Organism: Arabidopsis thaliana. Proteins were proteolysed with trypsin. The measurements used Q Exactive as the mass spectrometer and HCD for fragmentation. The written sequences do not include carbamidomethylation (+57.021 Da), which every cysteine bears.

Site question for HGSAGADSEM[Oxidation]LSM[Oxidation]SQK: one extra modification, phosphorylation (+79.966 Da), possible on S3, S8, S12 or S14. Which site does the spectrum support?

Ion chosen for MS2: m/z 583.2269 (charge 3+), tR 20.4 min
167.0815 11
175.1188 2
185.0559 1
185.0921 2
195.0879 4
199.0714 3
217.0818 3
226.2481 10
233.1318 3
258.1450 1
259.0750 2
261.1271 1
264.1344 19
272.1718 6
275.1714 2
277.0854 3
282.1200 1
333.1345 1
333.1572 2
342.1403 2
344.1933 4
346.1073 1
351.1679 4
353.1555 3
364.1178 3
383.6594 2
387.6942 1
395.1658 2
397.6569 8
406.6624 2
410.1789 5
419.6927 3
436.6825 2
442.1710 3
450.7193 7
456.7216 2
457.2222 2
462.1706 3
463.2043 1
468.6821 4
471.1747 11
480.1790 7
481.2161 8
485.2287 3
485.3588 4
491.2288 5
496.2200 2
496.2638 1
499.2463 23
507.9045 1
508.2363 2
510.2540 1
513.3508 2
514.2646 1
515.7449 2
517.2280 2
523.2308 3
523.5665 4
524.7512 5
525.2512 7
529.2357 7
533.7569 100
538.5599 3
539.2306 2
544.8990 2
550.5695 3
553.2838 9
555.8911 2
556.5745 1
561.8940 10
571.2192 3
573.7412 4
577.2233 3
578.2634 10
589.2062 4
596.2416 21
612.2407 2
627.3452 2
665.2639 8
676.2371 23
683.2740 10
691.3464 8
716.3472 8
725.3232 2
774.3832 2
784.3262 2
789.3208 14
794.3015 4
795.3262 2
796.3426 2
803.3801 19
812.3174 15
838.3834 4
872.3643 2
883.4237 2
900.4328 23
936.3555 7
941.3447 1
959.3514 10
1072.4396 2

The site of modification is S14; the peptide is HGSAGADSEM[Oxidation]LSM[Oxidation]S[Phospho]QK. With the modification on S14 there is a fit to y3 at 442.1710 and y4 at 589.2062; with it on S12 there is not. The modification must be on S14, not on S8, to fit y5 at 676.2371, y6 at 789.3208 and b9 at 812.3174. On the basis of b7 at 596.2416, y5 at 676.2371 and b9 at 812.3174, the site that fits is S14, not S3.

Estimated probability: 99%
Fragment ions: 195.0879 -> b2; 258.1450 -> y2-NH3; 275.1714 -> y2; 282.1200 -> b3; 333.1345 -> b8-H2O^2; 342.1403 -> b8^2; 344.1933 -> y3-H3PO4; 346.1073 -> SEM[Oxidation]-H2O internal; 353.1555 -> b4; 364.1178 -> SEM[Oxidation] internal; 395.1658 -> y6^2; 397.6569 -> b9-H2O^2; 406.6624 -> b9^2; 410.1789 -> b5; 419.6927 -> y7-H3PO4^2; 436.6825 -> y7-CH4SO^2; 442.1710 -> y3; 463.2043 -> b6-H2O; 468.6821 -> y7^2; 471.1747 -> b10-H2O^2; 480.1790 -> b10^2; 481.2161 -> b6; 491.2288 -> y4-H3PO4; 550.5695 -> precursor-H3PO4^3; 561.8940 -> precursor-CH4SO^3; 577.2233 -> precursor-H2O^3; 578.2634 -> y5-H3PO4; 589.2062 -> y4; 596.2416 -> b7; 612.2407 -> y5-CH4SO; 665.2639 -> b8-H2O; 676.2371 -> y5; 683.2740 -> b8; 691.3464 -> y6-H3PO4; 725.3232 -> y6-CH4SO; 784.3262 -> a9; 789.3208 -> y6; 794.3015 -> b9-H2O; 812.3174 -> b9; 838.3834 -> y7-H3PO4; 872.3643 -> y7-CH4SO; 936.3555 -> y7; 941.3447 -> b10-H2O; 959.3514 -> b10; 1072.4396 -> b11